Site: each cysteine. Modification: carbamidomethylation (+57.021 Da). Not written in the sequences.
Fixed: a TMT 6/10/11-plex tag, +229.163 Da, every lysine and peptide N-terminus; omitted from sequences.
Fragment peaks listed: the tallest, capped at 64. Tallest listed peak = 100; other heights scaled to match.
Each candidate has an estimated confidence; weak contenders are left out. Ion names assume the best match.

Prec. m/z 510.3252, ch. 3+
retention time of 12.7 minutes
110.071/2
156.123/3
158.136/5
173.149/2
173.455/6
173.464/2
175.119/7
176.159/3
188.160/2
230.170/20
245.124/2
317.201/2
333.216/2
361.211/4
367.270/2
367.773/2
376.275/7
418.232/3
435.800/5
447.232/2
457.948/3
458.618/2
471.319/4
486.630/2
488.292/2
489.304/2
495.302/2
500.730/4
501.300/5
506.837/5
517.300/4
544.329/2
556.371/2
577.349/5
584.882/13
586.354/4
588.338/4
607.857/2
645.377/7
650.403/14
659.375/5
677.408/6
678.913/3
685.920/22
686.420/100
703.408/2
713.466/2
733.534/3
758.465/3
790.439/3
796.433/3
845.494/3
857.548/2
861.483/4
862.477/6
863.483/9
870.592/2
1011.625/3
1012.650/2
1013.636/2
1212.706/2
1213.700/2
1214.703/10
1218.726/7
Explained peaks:
intact tag 230.170
y7^2+ 584.882
y1 376.275
b5 659.375
y5^2+ 506.837
y3^2+ 435.800
b7^2+ 577.349
b1 361.211
y4^2+ 471.319
b4 588.338
b3 517.300
b6 796.433
y2 733.534
b2 418.232
y6^2+ 556.371
a1 333.216
y3 870.592
a3 489.304
imm(H) 110.071
y2^2+ 367.270
Leading candidate: MGVAAHKK
Posterior probability: 99%
Next best: none close
Mods: only the fixed ones
Chemical formula: C60[13C]12H124N15[15N]3O15S
Calculated monoisotopic mass: 1527.9528 Da
Bonds covered: 7 of 7
Protein: Protein S100-A8 (S100A8, P05109)
Residues: 78-85
Organism: Homo sapiens
Apparently also in the isolation window: SVQTISR/2 at m/z 510.31, with y1 175.119, b3 544.329, b4 645.377, y6 703.408, b5 758.465, b6 845.494

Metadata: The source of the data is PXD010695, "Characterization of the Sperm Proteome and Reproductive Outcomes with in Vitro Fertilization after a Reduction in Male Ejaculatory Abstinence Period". Sample organism: Homo sapiens. Experimental condition: material: sperm from semen; clinical group: normal. The digesting enzyme was trypsin. Note that the data were acquired on Orbitrap Fusion with HCD fragmentation.